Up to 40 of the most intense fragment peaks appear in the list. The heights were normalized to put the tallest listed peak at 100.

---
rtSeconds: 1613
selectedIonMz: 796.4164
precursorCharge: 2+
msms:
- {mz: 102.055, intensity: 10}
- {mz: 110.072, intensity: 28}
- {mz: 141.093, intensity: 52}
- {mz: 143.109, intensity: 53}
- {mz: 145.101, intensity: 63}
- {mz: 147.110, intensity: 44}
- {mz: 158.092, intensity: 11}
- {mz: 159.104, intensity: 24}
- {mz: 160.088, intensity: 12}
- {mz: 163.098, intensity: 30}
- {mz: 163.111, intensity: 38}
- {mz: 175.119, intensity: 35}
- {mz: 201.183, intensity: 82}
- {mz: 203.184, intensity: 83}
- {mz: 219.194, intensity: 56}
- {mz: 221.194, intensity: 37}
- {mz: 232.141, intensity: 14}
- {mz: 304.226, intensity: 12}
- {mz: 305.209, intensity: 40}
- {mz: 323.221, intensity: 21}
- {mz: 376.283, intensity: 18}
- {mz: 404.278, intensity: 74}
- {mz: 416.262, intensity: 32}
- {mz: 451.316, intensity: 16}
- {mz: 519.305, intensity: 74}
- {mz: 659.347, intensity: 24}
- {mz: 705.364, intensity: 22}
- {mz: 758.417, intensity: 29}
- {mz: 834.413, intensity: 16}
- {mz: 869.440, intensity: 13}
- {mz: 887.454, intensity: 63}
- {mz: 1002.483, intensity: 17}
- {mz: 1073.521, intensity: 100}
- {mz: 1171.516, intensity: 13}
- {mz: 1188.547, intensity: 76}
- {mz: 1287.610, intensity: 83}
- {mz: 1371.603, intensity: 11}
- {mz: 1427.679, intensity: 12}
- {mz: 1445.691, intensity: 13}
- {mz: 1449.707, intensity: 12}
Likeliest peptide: [iTRAQ8plex]-VN[Deamidated]ADEVGGEALGR
Confidence: near certain
Precursor mass error: +1.7 ppm; Share of listed intensity explained: 47%; Bond coverage: 9 of 12; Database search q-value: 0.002; Stretches of unproven order: G7-E9, A10-L11
Identified fragments:
1073.521	y11
1188.547	y12
404.278	b1
519.305	b2
887.454	y9
305.209	cleaved tag
175.119	y1
416.262	y4
758.417	y8
659.347	y7
705.364	b4
376.283	a1
1002.483	y10
834.413	b5
232.141	y2
1171.516	y12-NH3
869.440	y9-H2O
158.092	y1-NH3
102.055	imm E

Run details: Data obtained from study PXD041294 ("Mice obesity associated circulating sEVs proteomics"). Experimental condition: organism: Mus musculus; strain: C57BL/6; material: circulating small extracellular vesicles from blood; extract: ultracentrifugation-purified small extracellular vesicles, tryptic peptides; diet: control diet and high fat diet samples mixed (iTRAQ). The peptides come from proteins digested with trypsin. The instrument in this experiment was Q Exactive.